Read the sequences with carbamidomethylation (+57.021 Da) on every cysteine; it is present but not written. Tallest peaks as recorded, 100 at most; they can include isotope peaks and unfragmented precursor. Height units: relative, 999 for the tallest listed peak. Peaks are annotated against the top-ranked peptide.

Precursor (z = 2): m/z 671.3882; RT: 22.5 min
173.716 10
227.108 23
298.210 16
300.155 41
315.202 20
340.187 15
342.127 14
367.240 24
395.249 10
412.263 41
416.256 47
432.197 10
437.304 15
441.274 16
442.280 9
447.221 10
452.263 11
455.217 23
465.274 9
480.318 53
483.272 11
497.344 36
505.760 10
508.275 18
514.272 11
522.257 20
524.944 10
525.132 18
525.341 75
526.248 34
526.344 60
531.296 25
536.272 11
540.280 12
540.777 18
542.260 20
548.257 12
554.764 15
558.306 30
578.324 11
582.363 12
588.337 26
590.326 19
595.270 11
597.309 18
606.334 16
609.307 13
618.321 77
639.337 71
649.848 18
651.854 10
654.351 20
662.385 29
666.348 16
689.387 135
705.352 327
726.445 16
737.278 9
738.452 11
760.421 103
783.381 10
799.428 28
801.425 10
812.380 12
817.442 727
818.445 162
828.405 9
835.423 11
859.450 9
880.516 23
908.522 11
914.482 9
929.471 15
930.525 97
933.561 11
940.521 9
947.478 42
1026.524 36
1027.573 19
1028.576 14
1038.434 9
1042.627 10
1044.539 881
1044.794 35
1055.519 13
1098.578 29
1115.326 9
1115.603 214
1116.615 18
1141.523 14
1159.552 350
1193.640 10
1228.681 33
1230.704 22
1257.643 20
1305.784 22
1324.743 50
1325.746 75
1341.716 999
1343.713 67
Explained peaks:
315.202,y3 +PAK
416.256,y4 +T
588.337,y6 +TA
689.387,y7 +T
760.421,y8 +A
817.442,y9 +G
930.525,y10 +L
1115.603,y12 +AN
558.306,y12++
1228.681,y13 +L
298.210,b3 +LLA
412.263,b4 +N
525.341,b5 +L
582.363,b6 +G
1027.573,b11
799.428,y9-H2O
514.272,y11-NH3++
1098.578,y12-NH3
606.334,y13-NH3++
908.522,b10-H2O
497.344,a5
662.385,prec-H2O++
818.445,y9 13C
1028.576,b11 13C
1116.615,y12 13C
Peptide call: LLANLGATTATPAK - firm, 99%
Calculated monoisotopic mass: 1340.7664 Da
Cleavages seen: 10 of 13
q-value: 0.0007
Residues the ladder does not order: T9-A10, P12-K14
Likely interfering peptide: ALDPEISSGEGLR (2+), giving b3 300.155, b5 526.248, y6 618.321, b6 639.337, y7 705.352, y9 947.478, y10 1044.539, y11 1159.552

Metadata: Origin (species): Phytophthora nicotianae. Sample details: material: zoospore cell body membrane fraction; time: zoospore stage; medium: V8 liquid medium, then 2% water agar for 7 days, zoospores released in water; extract: membrane-enriched (Mem-PER), SDS-PAGE gel band in-gel tryptic digest. Peptides were produced with trypsin as the protease. Mass spectrometer used: timsTOF Pro.